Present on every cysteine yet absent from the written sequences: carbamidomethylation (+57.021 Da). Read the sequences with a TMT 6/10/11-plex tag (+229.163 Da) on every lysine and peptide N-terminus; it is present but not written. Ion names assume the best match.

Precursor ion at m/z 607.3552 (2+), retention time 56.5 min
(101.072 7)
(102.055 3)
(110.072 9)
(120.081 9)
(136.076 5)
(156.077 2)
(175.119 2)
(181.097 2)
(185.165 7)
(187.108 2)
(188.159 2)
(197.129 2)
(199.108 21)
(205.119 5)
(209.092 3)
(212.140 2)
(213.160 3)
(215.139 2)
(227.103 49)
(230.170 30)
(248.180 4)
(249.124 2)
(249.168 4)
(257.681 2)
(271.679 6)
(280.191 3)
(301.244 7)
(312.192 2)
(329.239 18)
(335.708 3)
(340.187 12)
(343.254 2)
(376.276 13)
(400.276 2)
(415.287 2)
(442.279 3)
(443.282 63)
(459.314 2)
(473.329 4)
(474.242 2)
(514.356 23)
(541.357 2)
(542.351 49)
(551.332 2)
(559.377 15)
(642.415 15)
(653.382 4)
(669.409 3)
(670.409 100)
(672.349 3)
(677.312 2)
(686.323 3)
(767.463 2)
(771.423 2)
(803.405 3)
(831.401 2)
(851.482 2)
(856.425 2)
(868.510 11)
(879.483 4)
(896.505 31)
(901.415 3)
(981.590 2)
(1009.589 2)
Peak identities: 101.072 immonium Q, 102.055 immonium E, 185.165 int. LV-28, 187.108 y2-18, 199.108 int. PE-28, 205.119 y2, 209.092 int. PE-18, 213.160 int. LV, 227.103 int. PE, 230.170 intact tag, 301.244 a1, 329.239 b1, 340.187 int. PEL, 415.287 a2, 443.282 b2, 514.356 a3, 542.351 b3, 642.415 a4, 653.382 b4-17, 670.409 b4, 767.463 b5, 771.423 y7, 868.510 a6, 879.483 b6-17, 896.505 b6, 981.590 a7, 1009.589 b7
Best match: VNVQPELVS
P(correct): 0.99
Formula: C51[13C]4H93N12[15N]O17; Calculated mass: 1212.6917 Da; Explained intensity: 78%; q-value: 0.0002

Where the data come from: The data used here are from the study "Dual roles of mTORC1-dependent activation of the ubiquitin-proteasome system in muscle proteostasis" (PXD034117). organism=Mus musculus. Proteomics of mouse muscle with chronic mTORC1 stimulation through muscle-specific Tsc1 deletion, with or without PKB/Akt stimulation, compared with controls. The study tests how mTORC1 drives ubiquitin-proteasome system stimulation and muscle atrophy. Conditions of this sample: material: skeletal muscle. Digestion protease: trypsin. For these measurements the instrument was Q Exactive HF.